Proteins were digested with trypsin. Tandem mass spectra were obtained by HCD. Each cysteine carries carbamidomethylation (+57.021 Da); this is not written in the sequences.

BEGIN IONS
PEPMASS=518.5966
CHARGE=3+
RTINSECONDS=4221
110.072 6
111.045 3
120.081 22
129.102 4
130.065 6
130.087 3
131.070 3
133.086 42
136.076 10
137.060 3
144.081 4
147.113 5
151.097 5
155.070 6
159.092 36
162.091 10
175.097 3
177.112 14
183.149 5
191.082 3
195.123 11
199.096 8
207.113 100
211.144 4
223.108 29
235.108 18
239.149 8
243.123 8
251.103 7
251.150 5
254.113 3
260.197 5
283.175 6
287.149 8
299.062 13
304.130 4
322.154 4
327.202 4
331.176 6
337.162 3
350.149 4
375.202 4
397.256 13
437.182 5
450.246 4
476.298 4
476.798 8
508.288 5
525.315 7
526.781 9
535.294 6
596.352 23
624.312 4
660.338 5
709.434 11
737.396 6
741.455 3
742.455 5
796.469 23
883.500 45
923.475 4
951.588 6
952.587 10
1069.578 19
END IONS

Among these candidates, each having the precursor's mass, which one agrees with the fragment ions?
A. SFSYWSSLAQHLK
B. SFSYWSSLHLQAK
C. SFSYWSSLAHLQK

SFSYWSSLAQHLK, choice A. Tally of matched b and y ions: 12 for A, 9 for B and 10 for C.

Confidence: almost certain
Fragment annotation:
207.113: a2
883.500: y8
159.092: immonium W
223.108: int. SY-CO
596.352: y5
796.469: y7
120.081: immonium F
1069.578: y9
235.108: b2
397.256: y3
709.434: y6
136.076: immonium Y
526.781: y9-NH3^2
251.103: int. SY
525.315: y4
535.294: y9^2
110.072: immonium H
147.113: y1
251.150: int. HL
660.338: y11^2
508.288: y4-NH3
260.197: y2
437.182: int. SYW
129.102: y1-H2O
350.149: int. YW
450.246: int. LAQH
322.154: int. YW-CO
304.130: b3-H2O
130.087: y1-NH3
337.162: int. AQH